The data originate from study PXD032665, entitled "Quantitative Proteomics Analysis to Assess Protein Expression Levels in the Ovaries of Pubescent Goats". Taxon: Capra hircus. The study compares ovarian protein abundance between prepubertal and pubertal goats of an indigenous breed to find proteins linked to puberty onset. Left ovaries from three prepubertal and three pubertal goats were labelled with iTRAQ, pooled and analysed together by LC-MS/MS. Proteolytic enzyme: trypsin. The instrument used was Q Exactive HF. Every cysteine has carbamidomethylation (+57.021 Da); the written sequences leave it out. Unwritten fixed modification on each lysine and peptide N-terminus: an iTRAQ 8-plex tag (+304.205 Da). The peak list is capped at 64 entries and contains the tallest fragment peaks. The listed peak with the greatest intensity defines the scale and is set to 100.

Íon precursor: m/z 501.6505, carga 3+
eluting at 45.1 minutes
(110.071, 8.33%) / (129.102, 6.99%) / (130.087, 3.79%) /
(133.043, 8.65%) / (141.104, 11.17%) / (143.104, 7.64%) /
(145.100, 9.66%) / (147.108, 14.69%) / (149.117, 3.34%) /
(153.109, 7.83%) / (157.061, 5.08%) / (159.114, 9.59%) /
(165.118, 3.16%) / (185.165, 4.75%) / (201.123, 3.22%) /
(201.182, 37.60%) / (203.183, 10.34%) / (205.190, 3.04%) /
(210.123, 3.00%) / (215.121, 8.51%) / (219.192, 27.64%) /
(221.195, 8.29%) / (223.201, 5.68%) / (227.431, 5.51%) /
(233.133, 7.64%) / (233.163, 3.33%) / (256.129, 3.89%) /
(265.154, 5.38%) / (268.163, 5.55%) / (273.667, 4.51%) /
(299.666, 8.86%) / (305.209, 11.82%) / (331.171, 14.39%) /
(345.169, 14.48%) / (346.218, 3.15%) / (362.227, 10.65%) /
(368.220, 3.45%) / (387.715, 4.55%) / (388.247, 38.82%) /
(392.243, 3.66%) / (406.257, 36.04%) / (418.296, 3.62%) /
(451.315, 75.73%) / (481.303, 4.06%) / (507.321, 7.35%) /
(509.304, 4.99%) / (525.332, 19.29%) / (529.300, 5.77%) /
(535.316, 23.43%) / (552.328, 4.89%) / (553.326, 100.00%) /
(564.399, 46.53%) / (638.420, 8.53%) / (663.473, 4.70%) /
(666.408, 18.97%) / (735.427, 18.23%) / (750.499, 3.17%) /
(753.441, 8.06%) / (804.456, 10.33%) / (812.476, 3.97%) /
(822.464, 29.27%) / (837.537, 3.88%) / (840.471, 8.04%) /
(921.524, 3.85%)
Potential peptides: {"TFISSVIK": "confident"}
Modified residues: only the fixed ones | Molecular formula: C56[13C]14H119N15[15N]2O18 | Monoisotopic mass: 1501.9329 Da | Precursor mass error: -2.2 ppm | Matched intensity: 52% | Bonds covered: 7 of 7 | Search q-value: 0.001 | Precursor neutral mass: 1501.930 Da | Order not fixed by the main ion series: none
Fragment ions:
internal IS	201.123
cleaved tag	305.209
b1+	406.257
y1+	451.315
a2+	525.332
b2-H2O+	535.316
b2+	553.326
y2+	564.399
a3+	638.420
y3+	663.473
b3+	666.408
b4-H2O+	735.427
y4+	750.499
b4+	753.441
a5+	812.476
b5-H2O+	822.464
y5+	837.537
b5+	840.471
b6-H2O+	921.524